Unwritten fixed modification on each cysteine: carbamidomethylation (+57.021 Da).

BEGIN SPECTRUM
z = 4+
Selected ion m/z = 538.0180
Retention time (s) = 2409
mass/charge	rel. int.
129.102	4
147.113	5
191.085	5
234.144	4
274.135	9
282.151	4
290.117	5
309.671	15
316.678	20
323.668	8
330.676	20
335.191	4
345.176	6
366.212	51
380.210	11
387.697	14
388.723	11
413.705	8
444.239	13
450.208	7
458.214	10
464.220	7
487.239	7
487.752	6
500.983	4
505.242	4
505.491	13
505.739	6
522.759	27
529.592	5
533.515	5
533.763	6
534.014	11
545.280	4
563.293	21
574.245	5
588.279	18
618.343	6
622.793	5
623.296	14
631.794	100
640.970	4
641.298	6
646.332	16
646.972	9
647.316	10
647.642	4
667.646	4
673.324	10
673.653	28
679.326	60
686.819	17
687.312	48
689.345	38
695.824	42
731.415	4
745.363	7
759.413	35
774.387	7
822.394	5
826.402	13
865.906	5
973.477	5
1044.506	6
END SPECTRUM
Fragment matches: y1 +K 147.113, y2 +S 234.144, y3 +T 335.191, y6 +PQE 689.345, y6²⁺ 345.176, y7 +H 826.402, y7²⁺ 413.705, y8 +F 973.477, y8²⁺ 487.239, y9 +A 1044.506, y9²⁺ 522.759, y10²⁺ +M 588.279, y11²⁺ +S 631.794, y12²⁺ +Q 695.824, y12³⁺ 464.220, y13²⁺ +V 745.363, y14³⁺ +P 529.592, y15²⁺ +G 822.394, y16²⁺ +S 865.906, y17³⁺ +H 623.296, y18³⁺ +A 646.972, y19³⁺ +P 679.326, b6 563.293, b6²⁺ 282.151, b7²⁺ +P 330.676, b8 +V 759.413, b8²⁺ 380.210, b9²⁺ +Q 444.239, b10²⁺ +S 487.752, y1-H2O 129.102, y11-H2O²⁺ 622.793, y12-H2O²⁺ 686.819, y12-NH3²⁺ 687.312, b6-H2O 545.280, a8 731.415, precursor-H2O⁴⁺ 533.515, precursor-NH3⁴⁺ 533.763, int(SMA) 290.117, int(PAHSG) 450.208, precursor-NH3⁴⁺ iso1 534.014
Rank 1: LPAHSGPVQSMAFHPQETSK, probability 99%
Modified residues: none; Elemental formula: C94H145N27O29S; Precursor error: +0.3 ppm; Matched intensity: 70%; Bond coverage: 17 of 19; Order not shown by the fragments: P15-E17

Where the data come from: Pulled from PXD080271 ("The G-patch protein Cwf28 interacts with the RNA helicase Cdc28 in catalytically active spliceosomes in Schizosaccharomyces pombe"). The sample comes from Schizosaccharomyces pombe. The protein sample was treated with trypsin for digestion. Acquired on LTQ Orbitrap Elite with HCD.